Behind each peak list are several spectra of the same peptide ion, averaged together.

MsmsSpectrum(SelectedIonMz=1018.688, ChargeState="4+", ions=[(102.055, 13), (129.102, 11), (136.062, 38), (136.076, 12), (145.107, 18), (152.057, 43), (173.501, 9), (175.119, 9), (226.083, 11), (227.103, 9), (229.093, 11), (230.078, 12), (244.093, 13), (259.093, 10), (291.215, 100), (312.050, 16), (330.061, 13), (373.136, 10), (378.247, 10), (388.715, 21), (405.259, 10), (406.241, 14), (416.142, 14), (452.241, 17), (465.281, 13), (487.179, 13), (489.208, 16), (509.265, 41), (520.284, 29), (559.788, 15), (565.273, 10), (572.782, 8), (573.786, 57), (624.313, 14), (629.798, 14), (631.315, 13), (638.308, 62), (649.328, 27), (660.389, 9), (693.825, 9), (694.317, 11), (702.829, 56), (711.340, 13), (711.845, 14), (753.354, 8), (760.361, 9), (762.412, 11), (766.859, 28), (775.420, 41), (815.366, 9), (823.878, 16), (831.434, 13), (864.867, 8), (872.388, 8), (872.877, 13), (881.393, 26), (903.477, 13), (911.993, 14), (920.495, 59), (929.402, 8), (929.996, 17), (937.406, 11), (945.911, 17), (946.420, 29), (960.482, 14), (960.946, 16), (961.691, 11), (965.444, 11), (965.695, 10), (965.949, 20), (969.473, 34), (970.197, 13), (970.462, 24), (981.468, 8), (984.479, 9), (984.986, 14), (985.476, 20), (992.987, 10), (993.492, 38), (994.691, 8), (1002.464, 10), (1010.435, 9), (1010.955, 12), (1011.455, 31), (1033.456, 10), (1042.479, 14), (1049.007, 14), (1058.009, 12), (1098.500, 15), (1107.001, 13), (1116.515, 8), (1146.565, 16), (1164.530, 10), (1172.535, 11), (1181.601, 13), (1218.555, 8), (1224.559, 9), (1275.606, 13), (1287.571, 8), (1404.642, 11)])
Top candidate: [iTRAQ4plex]-EK[iTRAQ4plex]NDQNEEEQNDEPTNK[iTRAQ4plex]NS[Phospho]EEES[Phospho]IENDK[iTRAQ4plex]
Confidence in the match: likely, 80%
Alternatives: [iTRAQ4plex]-EK[iTRAQ4plex]NDQNEEEQNDEPT[Phospho]NK[iTRAQ4plex]NSEEES[Phospho]IENDK[iTRAQ4plex] [unlikely, 15%]
The peaks do not settle the modification site.
Labelled peaks, taking the likeliest candidate:
| m/z | ion |
|---|---|
| 291.215 | y(1)+ |
| 406.241 | y(2)+ |
| 520.284 | y(3)+ |
| 649.328 | y(4)+ |
| 762.412 | y(5)+ |
| 929.402 | y(6)+ |
| 660.389 | b(3)+ |
| 775.420 | b(4)+ |
| 903.477 | b(5)+ |
| 452.241 | b(5)++ |
| 509.265 | b(6)++ |
| 1146.565 | b(7)+ |
| 573.786 | b(7)++ |
| 1275.606 | b(8)+ |
| 638.308 | b(8)++ |
| 1404.642 | b(9)+ |
| 702.829 | b(9)++ |
| 766.859 | b(10)++ |
| 823.878 | b(11)++ |
| 881.393 | b(12)++ |
| 945.911 | b(13)++ |
| 631.315 | y(4)-H2O+ |
| 831.434 | y(6)-H3PO4+ |
| 960.482 | y(7)-H3PO4+ |
| 1218.555 | y(9)-H3PO4+ |
| 1042.479 | y(15)-H3PO4++ |
| 1107.001 | y(16)-H3PO4++ |
| 565.273 | b(7)-NH3++ |
| 629.798 | b(8)-NH3++ |
| 693.825 | b(9)-H2O++ |
| 694.317 | b(9)-NH3++ |
| 815.366 | b(11)-NH3++ |
| 872.388 | b(12)-H2O++ |
| 872.877 | b(12)-NH3++ |
| 937.406 | b(13)-NH3++ |
| 227.103 | internal EP |
| 230.078 | internal ND |
| 244.093 | internal DQ |
| 259.093 | internal EE |
| 373.136 | internal NEE |
| 487.179 | internal DQNE |
| 102.055 | E immonium |
| 145.107 | cleaved tag |
| 946.420 | b(13)++ 13C |

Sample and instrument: The sample was prepared from Plasmodium falciparum. Fragmentation used: HCD.